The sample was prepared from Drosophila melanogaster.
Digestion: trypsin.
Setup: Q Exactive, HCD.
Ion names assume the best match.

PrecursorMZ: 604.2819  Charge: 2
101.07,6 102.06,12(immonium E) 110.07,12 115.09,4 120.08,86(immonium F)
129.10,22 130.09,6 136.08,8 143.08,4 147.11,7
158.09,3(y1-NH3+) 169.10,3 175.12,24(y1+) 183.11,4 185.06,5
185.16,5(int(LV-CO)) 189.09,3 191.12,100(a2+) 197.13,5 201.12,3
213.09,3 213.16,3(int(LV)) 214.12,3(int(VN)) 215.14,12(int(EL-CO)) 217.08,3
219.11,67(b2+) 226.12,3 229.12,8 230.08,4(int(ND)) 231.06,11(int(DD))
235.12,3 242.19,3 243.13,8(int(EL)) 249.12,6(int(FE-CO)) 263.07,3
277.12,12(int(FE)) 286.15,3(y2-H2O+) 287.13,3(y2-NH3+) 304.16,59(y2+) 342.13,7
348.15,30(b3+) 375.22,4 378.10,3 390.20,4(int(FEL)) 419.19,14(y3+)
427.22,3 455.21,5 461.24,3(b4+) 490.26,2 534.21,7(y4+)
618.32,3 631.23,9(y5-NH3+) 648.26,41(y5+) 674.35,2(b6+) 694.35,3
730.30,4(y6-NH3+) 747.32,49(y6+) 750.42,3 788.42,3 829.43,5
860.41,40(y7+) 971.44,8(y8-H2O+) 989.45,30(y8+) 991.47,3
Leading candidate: AFELVNDDER
Estimated probability: 0.99
Bond coverage: 8 of 9; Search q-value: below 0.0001; Protein match: Lysine-specific demethylase 5 (Kdm5, Q9VMJ7); Protein positions: 819-828; Organism: Drosophila melanogaster